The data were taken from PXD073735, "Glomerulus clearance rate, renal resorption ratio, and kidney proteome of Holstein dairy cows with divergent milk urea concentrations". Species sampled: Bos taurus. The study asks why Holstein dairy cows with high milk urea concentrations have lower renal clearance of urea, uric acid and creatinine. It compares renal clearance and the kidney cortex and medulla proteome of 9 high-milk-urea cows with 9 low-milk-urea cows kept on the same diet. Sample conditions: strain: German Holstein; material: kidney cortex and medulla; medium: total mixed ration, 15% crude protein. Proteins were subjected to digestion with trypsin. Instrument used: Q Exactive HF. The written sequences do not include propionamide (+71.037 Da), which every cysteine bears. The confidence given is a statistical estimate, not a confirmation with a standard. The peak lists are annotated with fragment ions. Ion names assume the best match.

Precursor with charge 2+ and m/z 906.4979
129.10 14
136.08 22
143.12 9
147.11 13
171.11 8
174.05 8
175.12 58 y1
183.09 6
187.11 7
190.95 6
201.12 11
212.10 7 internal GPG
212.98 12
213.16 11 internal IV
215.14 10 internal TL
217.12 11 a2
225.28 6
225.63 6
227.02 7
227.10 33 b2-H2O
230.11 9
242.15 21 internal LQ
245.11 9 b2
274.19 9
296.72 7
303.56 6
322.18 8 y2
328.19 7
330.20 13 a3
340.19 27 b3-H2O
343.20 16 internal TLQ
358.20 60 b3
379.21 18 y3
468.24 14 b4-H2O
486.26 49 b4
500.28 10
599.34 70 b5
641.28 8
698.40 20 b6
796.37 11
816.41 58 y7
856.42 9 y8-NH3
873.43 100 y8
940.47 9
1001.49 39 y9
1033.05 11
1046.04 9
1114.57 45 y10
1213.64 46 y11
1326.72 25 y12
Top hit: (+42.01)-TTLQIVLQGPGPWGFR
Reliability: confident, 99%
Mods: acetylation on the N-terminus
Calculated monoisotopic mass: 1810.9730 Da
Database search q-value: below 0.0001
Measured neutral mass: 1810.981 Da